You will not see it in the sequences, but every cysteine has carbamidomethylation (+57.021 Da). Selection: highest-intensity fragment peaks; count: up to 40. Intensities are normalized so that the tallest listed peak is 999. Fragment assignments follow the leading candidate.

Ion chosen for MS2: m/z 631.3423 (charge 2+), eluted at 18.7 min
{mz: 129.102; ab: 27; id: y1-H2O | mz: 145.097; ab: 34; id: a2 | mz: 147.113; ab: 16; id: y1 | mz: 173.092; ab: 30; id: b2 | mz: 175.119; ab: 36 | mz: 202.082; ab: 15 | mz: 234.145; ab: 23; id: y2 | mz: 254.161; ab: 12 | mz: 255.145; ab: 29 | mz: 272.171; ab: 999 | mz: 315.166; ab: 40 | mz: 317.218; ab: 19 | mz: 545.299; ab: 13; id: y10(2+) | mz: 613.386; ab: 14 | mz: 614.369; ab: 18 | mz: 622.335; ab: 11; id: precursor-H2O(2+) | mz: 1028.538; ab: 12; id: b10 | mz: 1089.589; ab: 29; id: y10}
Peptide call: TASSSDRPILSK
Conf.: 0.90
Modified residues: none
Formula: C52H92N16O20
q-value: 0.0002
From protein: Mitogen-activated protein kinase (A0A0F7SIF7)
Protein positions: 186-197
Measured neutral mass: 1260.670 Da

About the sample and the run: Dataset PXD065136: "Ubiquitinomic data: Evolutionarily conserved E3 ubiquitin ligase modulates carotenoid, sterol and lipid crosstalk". The origin of the sample is Phaffia rhodozyma. Experimental condition: strain: CBS 6938; genotype: wild type; material: cells; time: 12 h culture; extract: K-ε-GG ubiquitin remnant peptide enrichment. Proteins were cut into peptides with trypsin. The mass spectrometer used was Q Exactive HF-X, with HCD as the fragmentation method.